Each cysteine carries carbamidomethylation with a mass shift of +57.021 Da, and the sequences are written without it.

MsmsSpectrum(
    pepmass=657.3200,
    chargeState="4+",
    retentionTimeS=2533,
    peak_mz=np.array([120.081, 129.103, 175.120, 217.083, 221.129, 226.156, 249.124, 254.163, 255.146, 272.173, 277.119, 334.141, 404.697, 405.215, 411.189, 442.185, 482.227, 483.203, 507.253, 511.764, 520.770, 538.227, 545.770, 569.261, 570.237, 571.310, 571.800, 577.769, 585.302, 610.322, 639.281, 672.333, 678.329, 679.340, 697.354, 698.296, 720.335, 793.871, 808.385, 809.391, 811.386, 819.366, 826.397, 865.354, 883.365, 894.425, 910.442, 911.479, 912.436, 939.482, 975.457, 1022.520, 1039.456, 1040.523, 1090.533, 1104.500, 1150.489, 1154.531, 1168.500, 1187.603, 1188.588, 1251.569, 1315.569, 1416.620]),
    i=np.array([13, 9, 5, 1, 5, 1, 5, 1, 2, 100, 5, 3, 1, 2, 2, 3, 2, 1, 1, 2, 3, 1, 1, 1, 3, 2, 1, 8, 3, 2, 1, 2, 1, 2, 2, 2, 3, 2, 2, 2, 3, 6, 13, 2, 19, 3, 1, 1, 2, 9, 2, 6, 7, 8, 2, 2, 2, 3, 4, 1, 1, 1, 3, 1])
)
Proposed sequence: KPPSEASELTFEGVPM(ox)THSPTDPR
Assignment confidence: 99%
Alternatives: none close
Chemical formula: C113H176N30O40S | Error: +4.9 ppm | Share of listed intensity explained: 73% | Bond coverage: 14 of 23 | Neutral mass: 2625.251 Da | Order not fixed by the main ion series: K1-P2, P3-A6, E12-V14, P15-M16, P20-D22
Peaks accounted for:
120.08 imm F
175.12 y1
217.08 SE internal
221.13 TF-CO internal
226.16 b2
249.12 TF internal
254.16 y2-H2O
255.15 y2-NH3
272.17 y2
277.12 FE internal
334.14 FEG internal
404.70 b8-H2O++
411.19 PPSE internal
482.23 PPSEA internal
483.20 PM(ox)TH internal
511.76 b10-H2O++
520.77 b10++
545.77 y10-CH4SO++
569.26 y10-NH3++
570.24 PM(ox)THS internal
577.77 y10++
585.30 y5
610.32 b6
672.33 y6
678.33 b13-H2O++
679.34 b7-H2O
697.35 b7
720.34 y13++
793.87 y14++
808.39 b8-H2O
809.39 y7
826.40 b8
910.44 y8
939.48 b9
1022.52 b10-H2O
1040.52 b10
1090.53 y10-CH4SO
1154.53 y10
1187.60 b11

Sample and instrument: Organism: Homo sapiens. Cleavage enzyme: trypsin. The experiment used HCD for fragmentation.